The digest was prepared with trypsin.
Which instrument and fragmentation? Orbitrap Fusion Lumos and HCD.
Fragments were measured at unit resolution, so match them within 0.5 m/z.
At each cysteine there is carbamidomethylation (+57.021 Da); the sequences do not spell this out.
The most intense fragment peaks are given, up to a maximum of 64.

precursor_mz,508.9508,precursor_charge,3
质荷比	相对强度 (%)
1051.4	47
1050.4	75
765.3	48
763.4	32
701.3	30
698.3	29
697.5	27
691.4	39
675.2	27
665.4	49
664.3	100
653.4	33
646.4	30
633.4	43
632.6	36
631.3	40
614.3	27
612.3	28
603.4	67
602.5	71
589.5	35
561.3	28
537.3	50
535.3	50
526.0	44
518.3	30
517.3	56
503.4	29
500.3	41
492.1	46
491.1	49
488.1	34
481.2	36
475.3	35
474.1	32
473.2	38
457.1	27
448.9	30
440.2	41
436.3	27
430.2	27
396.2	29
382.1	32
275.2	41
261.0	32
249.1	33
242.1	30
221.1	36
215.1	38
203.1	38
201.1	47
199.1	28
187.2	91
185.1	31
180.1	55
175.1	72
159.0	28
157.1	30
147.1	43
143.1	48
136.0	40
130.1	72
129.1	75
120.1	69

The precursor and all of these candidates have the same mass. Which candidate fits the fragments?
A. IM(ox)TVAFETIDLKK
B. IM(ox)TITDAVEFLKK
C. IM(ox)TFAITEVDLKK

Option: B; peptide: IM(ox)TITDAVEFLKK. Matched b and y ion counts: 5 for A, 12 for B and 7 for C.

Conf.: very strong
Assigned peaks:
147.1 y1+
275.2 y2+
535.3 y4+
664.3 y5+
763.4 y6+
1050.4 y9+
526.0 y9++
261.0 b2+
517.3 y4-H2O+
646.4 y5-H2O+
697.5 y12-H2O++
457.1 b4-H2O+
382.1 y6++ or b7++
475.3 y8++ or b4+
120.1 immonium F
665.4 y5+ isotope
1051.4 y9+ isotope